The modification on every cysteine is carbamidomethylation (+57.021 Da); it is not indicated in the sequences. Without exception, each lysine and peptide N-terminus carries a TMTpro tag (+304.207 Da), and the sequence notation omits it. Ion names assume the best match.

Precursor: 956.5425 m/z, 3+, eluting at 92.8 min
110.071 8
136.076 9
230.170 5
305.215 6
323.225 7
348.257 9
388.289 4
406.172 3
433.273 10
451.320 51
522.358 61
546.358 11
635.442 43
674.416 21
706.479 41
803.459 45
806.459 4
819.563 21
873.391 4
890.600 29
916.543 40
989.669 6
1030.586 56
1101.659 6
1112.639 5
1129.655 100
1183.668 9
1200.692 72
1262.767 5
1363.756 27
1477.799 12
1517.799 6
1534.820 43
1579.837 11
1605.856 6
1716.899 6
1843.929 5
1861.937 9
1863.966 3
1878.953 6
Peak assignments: {"y1": 451.320, "y2": 522.358, "y3": 635.442, "y4": 706.479, "y5": 819.563, "y6": 890.600, "y7": 989.669, "y10": 1262.767, "b1": 433.273, "b2": 546.358, "b3": 674.416, "b4": 803.459, "b5": 916.543, "b6": 1030.586, "b7": 1129.655, "b8": 1200.692, "b9": 1363.756, "b10": 1477.799, "b11": 1534.820, "b12": 1605.856, "b15": 1878.953, "b8-NH3": 1183.668, "b11-NH3": 1517.799, "b15-NH3": 1861.937, "a7": 1101.659, "int. AYNG": 406.172, "Imm-Y": 136.076, "whole tag": 305.215}
Best match: QLQELNVAYNGAGDTVALALAK
Match probability: 0.99
Calculated monoisotopic mass: 2866.6050 Da; Share of listed intensity explained: 91%; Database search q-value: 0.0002; Protein match: NLR family member X1 (Nlrx1, Q5FVQ8); Protein positions: 834-855; Observed mass: 2866.606 Da

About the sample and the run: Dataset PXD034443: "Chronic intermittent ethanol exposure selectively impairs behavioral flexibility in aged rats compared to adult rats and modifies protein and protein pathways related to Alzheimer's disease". Taxonomy: Rattus norvegicus. Sample details: material: hippocampus; time: aged (70 weeks old at start); tmt mix: ethanol gavage and water gavage rats; fraction: 6. Enzymatic digestion was performed using trypsin. MS instrument: Q Exactive HF.